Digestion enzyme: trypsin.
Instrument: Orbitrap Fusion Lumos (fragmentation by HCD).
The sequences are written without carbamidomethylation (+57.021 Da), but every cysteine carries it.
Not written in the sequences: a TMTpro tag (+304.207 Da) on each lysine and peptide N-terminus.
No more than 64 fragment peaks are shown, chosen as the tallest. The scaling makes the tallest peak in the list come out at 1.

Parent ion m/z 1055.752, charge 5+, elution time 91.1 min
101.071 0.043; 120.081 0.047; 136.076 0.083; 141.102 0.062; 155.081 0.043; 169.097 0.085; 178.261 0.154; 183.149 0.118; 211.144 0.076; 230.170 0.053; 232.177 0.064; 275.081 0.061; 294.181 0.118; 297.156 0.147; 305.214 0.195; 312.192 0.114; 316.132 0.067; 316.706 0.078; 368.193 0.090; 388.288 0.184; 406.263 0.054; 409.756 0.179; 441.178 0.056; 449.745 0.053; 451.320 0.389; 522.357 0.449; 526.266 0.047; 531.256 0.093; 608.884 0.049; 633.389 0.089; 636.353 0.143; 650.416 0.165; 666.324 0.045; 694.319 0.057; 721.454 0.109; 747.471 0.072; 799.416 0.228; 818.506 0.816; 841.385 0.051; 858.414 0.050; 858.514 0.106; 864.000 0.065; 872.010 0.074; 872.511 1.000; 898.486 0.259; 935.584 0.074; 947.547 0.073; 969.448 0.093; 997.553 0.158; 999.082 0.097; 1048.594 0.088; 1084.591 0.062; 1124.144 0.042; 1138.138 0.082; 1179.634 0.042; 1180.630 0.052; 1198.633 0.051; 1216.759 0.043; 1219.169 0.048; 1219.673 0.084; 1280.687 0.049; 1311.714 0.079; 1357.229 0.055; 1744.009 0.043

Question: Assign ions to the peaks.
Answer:
101.071,imm. Q
120.081,imm. F
136.076,imm. Y
141.102,internal-PA-CO
155.081,internal-PG
169.097,internal-PA
183.149,internal-PI-CO
211.144,internal-PI
275.081,internal-NC
294.181,internal-PIT-H2O
297.156,internal-PAQ
305.214,tag ion
312.192,internal-PIT
368.193,internal-PGVN
406.263,b1+
409.756,y5++
441.178,internal-NYY
451.320,y1+
522.357,y2+
531.256,internal-PGVNY
633.389,y3-NH3+
636.353,b3+
650.416,y3+
694.319,internal-PGVNYY
721.454,y4+
747.471,internal-SNLK
799.416,b4+
818.506,y5+
864.000,b10-NH3++
872.511,b10++
898.486,b5+
947.547,y6+
997.553,b6+
999.082,b13++
1048.594,y7+
1084.591,b7+
1179.634,y8+
1180.630,y8+ M+1
1198.633,b8+
1219.169,b16++
1219.673,b16++ M+1
1280.687,y9+
1311.714,b9+
1744.009,b10+

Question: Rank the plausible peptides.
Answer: TTEYVVSNLKPGVNYYFQVSAVNCAGQGEPITMTEPAQAK [0.99]

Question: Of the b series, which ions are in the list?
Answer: b1, b3, b4, b5, b6, b7, b8, b9, b10, b13 and b16.

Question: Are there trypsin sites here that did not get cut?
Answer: No missed sites.